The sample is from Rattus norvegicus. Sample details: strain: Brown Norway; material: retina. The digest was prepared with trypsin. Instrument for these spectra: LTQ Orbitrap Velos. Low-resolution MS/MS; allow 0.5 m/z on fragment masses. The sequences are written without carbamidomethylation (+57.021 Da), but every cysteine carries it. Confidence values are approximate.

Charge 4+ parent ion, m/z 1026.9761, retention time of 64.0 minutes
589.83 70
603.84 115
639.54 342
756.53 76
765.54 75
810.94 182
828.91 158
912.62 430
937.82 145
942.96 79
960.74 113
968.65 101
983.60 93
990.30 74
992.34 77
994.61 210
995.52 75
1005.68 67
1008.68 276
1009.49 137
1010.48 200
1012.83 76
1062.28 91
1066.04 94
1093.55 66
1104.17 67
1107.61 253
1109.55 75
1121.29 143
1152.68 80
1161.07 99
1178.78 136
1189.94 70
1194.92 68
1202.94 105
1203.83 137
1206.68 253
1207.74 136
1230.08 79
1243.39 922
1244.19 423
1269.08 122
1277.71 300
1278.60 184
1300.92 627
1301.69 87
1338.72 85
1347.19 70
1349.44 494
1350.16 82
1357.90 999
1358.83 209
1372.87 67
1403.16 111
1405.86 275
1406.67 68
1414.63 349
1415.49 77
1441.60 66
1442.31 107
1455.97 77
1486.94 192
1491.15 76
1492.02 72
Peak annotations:
| m/z | ion |
|---|---|
| 1243.39 | y20 2+ |
| 1300.92 | y21 2+ +D |
| 1414.63 | y23 2+ +IN |
| 1109.55 | y28 3+ |
| 994.61 | b9 |
| 1107.61 | b10 +I |
| 1206.68 | b11 +V |
| 603.84 | b11 2+ |
| 1277.71 | b12 +A |
| 639.54 | b12 2+ |
| 1152.68 | b21 2+ |
| 1405.86 | y23-H2O 2+ |
| 1372.87 | b13-H2O |
| 1486.94 | b14-H2O |
| 995.52 | b9 isotope |
| 1207.74 | b11 isotope |
| 1278.60 | b12 isotope |
Candidate sequences:
1. AAFSCDKVDIVAINDPFINVNYM[Oxidation]VYM[Oxidation]FQYDSTHGK, 90%
PTMs: oxidation on M23 and oxidation on M26
Molecular formula: C184H270N44O57S3
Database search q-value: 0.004
Source protein: glyceraldehyde-3-phosphate dehydrogenase (phosphorylating) (Gapdh, P97617)
Location: 19-53
Species: Rattus norvegicus
Precursor neutral mass: 4103.875 Da
Order taken from the database: A1-K7, V8-D9, I13-N14, P16-N21, Y22-K35